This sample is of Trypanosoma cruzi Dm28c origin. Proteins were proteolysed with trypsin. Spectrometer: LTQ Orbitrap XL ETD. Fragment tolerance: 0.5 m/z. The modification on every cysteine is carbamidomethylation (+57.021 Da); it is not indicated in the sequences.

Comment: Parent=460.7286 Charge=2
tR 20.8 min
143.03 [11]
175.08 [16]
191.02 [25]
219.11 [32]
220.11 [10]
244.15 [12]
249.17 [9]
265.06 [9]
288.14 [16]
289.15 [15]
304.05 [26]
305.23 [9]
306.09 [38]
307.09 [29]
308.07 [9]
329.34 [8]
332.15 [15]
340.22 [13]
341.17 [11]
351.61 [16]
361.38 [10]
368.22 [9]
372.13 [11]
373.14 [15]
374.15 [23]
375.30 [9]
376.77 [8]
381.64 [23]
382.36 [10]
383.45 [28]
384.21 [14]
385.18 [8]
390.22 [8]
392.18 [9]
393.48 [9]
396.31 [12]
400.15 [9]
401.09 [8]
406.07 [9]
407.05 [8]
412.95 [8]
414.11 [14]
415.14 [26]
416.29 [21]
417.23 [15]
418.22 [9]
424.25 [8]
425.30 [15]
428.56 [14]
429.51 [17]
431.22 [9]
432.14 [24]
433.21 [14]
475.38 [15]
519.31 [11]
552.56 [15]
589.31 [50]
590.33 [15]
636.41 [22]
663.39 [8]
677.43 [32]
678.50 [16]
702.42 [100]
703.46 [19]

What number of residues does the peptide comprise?
The peptide is 9 residues long.

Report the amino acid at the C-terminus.
K, lysine.

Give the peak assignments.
{"y6": 589.31, "y7 +I": 702.42, "b2 +SM": 219.11, "b3 +I": 332.15, "a2": 191.02, "y6 isotope": 590.33, "y7 isotope": 703.46}

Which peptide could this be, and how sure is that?
SMINGEAAK
Estimated confidence: 99%

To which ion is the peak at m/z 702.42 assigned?
The ion at m/z 702.42 is y7, corresponding to the last 7 residues (INGEAAK), charge 1+.

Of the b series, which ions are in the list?
b2 and b3.

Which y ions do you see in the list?
y6 and y7.

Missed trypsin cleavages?
None were missed.